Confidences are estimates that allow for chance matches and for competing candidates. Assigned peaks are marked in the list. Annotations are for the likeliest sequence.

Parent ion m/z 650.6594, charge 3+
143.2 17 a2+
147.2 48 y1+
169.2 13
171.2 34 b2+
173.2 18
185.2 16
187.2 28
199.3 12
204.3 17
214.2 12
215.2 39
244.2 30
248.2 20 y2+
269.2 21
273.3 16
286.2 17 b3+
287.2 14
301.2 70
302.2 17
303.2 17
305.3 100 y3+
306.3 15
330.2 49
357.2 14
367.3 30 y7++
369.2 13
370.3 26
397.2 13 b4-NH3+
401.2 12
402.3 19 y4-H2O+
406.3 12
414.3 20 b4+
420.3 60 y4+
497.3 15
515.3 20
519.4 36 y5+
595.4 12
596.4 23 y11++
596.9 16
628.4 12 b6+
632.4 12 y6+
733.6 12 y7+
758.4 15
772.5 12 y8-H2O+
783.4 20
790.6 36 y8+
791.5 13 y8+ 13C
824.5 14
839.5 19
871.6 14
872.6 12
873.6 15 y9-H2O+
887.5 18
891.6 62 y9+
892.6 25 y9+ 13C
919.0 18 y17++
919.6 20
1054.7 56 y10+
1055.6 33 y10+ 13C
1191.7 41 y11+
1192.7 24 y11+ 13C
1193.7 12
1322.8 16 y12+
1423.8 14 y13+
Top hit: IGDQLTMHYTGTLVDGTK, probability 0.99
Modifications: none; Molecular formula: C84H136N22O29S; Theoretical neutral mass: 1948.9564 Da; Matched intensity: 55%; Bond coverage: 17 of 17; Source protein: peptidylprolyl isomerase (LOC413785, A0A7M7L612); Position in protein: 57-74; Order not shown by the fragments: none

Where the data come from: This sample is of Apis mellifera origin. The sample: material: hemocytes; extract: cell-surface tryptic shaving peptides. The sample was digested using trypsin. Spectra were acquired by HCD fragmentation; the instrument was Orbitrap Exploris 240. MS2 resolution: low (0.5 m/z tolerance).